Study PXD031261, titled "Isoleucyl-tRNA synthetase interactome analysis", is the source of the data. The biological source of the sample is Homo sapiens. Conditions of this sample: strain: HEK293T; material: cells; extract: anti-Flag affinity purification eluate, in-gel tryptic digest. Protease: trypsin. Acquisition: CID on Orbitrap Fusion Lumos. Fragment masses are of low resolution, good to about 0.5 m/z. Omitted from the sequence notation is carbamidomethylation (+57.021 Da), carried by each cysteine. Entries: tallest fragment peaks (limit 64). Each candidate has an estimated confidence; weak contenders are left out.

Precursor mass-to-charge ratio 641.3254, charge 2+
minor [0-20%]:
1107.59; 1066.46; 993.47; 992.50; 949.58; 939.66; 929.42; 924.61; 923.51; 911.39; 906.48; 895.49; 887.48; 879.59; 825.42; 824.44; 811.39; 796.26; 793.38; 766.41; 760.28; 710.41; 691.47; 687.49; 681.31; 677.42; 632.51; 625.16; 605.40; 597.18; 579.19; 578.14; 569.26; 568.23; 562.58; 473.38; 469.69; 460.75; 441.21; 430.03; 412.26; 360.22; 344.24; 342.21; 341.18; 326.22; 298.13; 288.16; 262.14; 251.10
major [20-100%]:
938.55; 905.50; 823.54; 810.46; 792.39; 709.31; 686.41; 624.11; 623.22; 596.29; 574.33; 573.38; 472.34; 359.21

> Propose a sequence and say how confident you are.
(+27.99)-ESVDHLTIPSR
Probability correct: 0.85

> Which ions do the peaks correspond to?
262.14,y2
326.22,b3-H2O
341.18,y3-H2O
342.21,y3-NH3
344.24,b3
359.21,y3
360.22,y3 13C
412.26,y7^2
441.21,b4-H2O
472.34,y4
473.38,y4 13C
573.38,y5
574.33,y5 13C
596.29,b5
597.18,b5 13C
632.51,parent-H2O^2
686.41,y6
687.49,y6 13C
691.47,b6-H2O
709.31,b6
710.41,b6 13C
792.39,b7-H2O
793.38,b7-H2O 13C
810.46,b7
811.39,b7 13C
823.54,y7
824.44,y7 13C
895.49,a8
905.50,b8-H2O
906.48,b8-H2O 13C
923.51,b8
924.61,b8 13C
938.55,y8
939.66,y8 13C

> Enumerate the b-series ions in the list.
b3, b5, b6, b7 and b8.

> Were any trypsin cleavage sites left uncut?
None.

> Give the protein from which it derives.
Isoleucine--tRNA ligase, cytoplasmic (IARS1, P41252), residues 501 to 511.